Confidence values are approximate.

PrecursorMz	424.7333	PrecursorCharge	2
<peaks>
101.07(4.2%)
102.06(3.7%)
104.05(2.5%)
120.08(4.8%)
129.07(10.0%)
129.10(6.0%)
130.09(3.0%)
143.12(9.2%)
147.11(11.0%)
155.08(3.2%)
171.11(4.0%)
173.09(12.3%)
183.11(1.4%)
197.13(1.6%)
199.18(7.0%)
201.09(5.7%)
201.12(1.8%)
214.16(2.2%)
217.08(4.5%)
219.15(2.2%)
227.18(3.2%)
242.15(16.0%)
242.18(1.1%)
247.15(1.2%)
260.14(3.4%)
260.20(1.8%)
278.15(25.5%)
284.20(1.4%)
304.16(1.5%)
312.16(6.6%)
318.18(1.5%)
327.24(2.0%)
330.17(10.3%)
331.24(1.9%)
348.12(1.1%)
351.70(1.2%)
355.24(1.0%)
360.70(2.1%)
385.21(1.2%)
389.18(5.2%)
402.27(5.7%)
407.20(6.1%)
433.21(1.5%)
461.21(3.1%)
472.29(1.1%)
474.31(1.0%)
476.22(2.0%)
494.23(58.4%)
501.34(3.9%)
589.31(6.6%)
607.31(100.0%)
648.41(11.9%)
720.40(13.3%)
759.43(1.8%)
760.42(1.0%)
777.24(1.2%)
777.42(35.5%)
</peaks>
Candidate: AGILSEMK
Match confidence: confident
Alternatives: none
Modifications: none
Chemical formula: C36H65N9O12S
Cleavages seen: 7 of 7
Source protein: Small ribosomal subunit protein bS21 (rpsU, Q72B46)
Protein positions: 30-37
Species: Nitratidesulfovibrio vulgaris
Observed mass: 847.452 Da
Order taken from the database: none
Annotation: 607.31 y5 | 494.23 y4 | 777.42 y7 | 278.15 y2 | 242.15 b3 | 720.40 y6 | 147.11 y1 | 330.17 int LSE | 129.07 b2 | 143.12 int GI-CO | 199.18 int IL-CO | 589.31 y5-H2O | 312.16 int LSE-H2O | 407.20 y3 | 129.10 y1-H2O | 217.08 int SE | 101.07 a2 | 171.11 int GI | 102.06 Imm-E | 260.14 y2-H2O | 227.18 int IL | 461.21 int LSEM | 130.09 y1-NH3 | 104.05 Imm-M | 214.16 a3 | 360.70 y6++ | 327.24 a4 | 476.22 y4-H2O | 201.12 int LS | 304.16 y5++ | 183.11 int LS-H2O | 284.20 int GIL | 351.70 y6-H2O++ | 355.24 b4
Probable co-eluting peptide: AEFVAALK, charge 2, m/z 424.75; its peaks: 201.09 b2 | 260.20 y2 | 331.24 y3 | 402.27 y4 | 501.34 y5 | 648.41 y6

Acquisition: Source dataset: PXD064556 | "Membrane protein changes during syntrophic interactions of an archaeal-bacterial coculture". Species listed for the study: Nitratidesulfovibrio vulgaris str. Hildenborough and Methanococcus maripaludis S2. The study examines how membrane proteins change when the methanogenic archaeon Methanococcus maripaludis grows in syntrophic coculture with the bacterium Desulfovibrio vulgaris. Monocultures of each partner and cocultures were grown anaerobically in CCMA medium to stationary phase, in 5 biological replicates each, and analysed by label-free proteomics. The peptides result from digestion with trypsin. Data were collected with HCD fragmentation on Orbitrap Exploris 480.